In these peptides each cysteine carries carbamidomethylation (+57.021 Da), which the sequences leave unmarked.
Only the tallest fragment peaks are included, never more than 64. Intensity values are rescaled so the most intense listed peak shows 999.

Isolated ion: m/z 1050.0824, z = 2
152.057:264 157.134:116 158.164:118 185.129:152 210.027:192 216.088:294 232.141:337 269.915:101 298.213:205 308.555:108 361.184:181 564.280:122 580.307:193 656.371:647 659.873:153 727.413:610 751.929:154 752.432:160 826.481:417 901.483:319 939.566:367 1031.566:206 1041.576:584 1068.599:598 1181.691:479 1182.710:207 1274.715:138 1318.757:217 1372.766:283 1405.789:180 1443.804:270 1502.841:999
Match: IALANNPSHLEIVAPVVEGR - 99%
Modifications: none
Molecular formula: C93H155N27O28
Error: -1.5 ppm
Bond coverage: 13 of 19
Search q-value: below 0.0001
Residues the ladder does not order: I1-A2, A4-N6, P15-V17, G19-R20
Explained peaks:
y14+ 1502.841
y6+ 656.371
y7+ 727.413
y10+ 1068.599
precursor-NH3++ 1041.576
y11+ 1181.691
y8+ 826.481
y9+ 939.566
y2+ 232.141
y17++ 901.483
b13+ 1372.766
b14+ 1443.804
y12+ 1318.757
b10+ 1031.566
b3+ 298.213
b6-NH3+ 580.307
y3+ 361.184
y13+ 1405.789
y14++ isotope 752.432
y14++ 751.929
y12++ 659.873
b2+ 185.129
internal PSHLE 564.280
a2+ 157.134

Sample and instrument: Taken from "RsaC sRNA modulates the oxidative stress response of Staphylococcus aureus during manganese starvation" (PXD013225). The sample material stems from Staphylococcus aureus. Experimental condition: material: cytoplasmic proteins; method: label-free nanoLC-MS/MS. Digestion protease: trypsin.